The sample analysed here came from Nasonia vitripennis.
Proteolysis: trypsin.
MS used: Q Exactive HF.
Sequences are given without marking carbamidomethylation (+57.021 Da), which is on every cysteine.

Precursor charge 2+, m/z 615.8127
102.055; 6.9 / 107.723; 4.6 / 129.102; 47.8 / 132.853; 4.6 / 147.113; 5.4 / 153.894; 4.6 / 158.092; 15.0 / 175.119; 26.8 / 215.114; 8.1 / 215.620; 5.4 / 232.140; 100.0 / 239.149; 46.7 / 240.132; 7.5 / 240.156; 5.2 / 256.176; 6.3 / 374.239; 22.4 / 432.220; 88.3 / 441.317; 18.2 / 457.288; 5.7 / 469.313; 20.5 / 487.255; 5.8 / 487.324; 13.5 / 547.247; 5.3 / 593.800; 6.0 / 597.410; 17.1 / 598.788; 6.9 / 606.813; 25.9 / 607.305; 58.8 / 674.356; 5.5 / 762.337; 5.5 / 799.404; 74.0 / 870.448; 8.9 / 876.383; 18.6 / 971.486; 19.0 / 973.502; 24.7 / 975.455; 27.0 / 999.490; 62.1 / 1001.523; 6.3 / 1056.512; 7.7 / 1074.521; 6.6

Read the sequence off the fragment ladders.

At charge 2+, a precursor m/z of 615.8127 gives a neutral mass of 1229.611 Da.

y ladder, starting at 19.018 for water plus a proton, read from the C-terminus:
y1 175.119: +156.101 = R
y2 232.140: +57.021 = G
y4 432.220: +200.080 = a gap that fits A + E (order open)
y5 547.247: +115.027 = D
y7 762.337: +215.090 = a gap that fits N + T, or Q + S (order open)
y8 876.383: +114.046 = N
y9 975.455: +99.072 = V
Last y ion to whole peptide (MH+): 255.16 = a gap that fits R + V (order open)

b ladder, read from the N-terminal end, beginning with a proton (1.007):
b2 256.176: +255.169 = a gap that fits R + V (order open)
b 799.404: +543.228 = an unread stretch
b 870.448: +71.044 = A
b 999.490: +129.042 = E
b 1056.512: +57.022 = G
Delta mass, final b ion to full peptide (MH+ minus water): 156.10 = R

So far the sequence reads (255.169 Da)VN(215.090 Da)DAEGR, with masses in place of the unread parts.

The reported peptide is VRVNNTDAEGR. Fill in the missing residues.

- VR: calculated 255.170, observed 255.169
- NT: calculated 215.091, observed 215.090
The peptide's calculated mass is 1229.611 Da.

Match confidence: secure, 99%
Fragment assignments: 175.119 [y1], 232.140 [y2], 432.220 [y4], 547.247 [y5], 762.337 [y7], 876.383 [y8], 975.455 [y9], 256.176 [b2], 799.404 [b7], 870.448 [b8], 999.490 [b9], 1056.512 [b10], 158.092 [y1-NH3], 215.114 [y2-NH3], 239.149 [b2-NH3], 971.486 [a9], 606.813 [parent-H2O 2+], 607.305 [parent-NH3 2+], 102.055 [immonium E]